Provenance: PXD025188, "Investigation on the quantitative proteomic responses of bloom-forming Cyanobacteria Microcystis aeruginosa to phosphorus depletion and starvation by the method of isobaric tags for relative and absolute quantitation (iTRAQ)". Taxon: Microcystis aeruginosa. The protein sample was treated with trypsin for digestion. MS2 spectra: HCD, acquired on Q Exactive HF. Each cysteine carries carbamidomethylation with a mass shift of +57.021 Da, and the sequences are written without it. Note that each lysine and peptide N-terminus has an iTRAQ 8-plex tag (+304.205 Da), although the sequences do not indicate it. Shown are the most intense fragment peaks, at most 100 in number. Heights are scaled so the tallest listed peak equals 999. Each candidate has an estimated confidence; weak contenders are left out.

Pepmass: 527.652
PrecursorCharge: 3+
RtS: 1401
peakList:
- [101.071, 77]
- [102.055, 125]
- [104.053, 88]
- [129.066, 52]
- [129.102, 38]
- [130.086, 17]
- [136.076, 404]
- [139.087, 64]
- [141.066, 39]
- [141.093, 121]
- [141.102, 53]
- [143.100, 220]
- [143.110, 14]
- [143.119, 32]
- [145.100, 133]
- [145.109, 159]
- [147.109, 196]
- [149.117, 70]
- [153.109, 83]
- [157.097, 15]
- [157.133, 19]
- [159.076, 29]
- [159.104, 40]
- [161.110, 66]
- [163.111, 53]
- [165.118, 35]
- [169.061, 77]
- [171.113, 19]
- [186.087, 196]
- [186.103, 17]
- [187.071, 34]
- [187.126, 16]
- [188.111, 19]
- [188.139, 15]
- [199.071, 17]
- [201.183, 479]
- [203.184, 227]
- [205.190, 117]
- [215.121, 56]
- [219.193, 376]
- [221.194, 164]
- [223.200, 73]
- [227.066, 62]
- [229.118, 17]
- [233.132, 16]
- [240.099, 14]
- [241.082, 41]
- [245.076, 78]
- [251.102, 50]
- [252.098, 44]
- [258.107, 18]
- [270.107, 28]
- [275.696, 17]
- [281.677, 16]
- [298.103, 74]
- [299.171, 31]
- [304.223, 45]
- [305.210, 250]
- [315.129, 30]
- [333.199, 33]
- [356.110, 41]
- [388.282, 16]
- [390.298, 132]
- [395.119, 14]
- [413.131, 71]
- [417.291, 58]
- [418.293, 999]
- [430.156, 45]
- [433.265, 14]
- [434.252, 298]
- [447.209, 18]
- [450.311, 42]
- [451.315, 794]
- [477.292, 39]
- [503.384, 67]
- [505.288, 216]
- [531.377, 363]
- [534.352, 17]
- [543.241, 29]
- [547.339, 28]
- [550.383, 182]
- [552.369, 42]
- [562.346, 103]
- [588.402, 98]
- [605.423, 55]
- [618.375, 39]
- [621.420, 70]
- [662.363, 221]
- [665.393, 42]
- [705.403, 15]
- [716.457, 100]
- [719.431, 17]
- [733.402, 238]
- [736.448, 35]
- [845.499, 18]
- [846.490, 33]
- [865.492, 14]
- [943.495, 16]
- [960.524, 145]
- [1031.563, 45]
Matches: {"LIGQEDAVK": "99%"}
Modifications: only the fixed ones
Elemental formula: C56[13C]14H121N17[15N]2O21
Calculated monoisotopic mass: 1579.9395 Da
Matched intensity: 37%
Bond coverage: 8 of 8
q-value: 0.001
Protein's organism: Microcystis aeruginosa
Precursor neutral mass: 1579.934 Da
Order taken from the database: none
Peak assignments:
- immonium Q, 101.071
- immonium E, 102.055
- y2++, 275.696
- int IGQ, 299.171
- whole tag, 305.210
- int GQE, 315.129
- a1, 390.298
- b1, 418.293
- int GQED, 430.156
- y1, 451.315
- a2, 503.384
- b2, 531.377
- y2, 550.383
- b3, 588.402
- y3, 621.420
- b4, 716.457
- y4, 736.448
- b5, 845.499
- y5, 865.492
- b6-NH3, 943.495
- b6, 960.524
- b7, 1031.563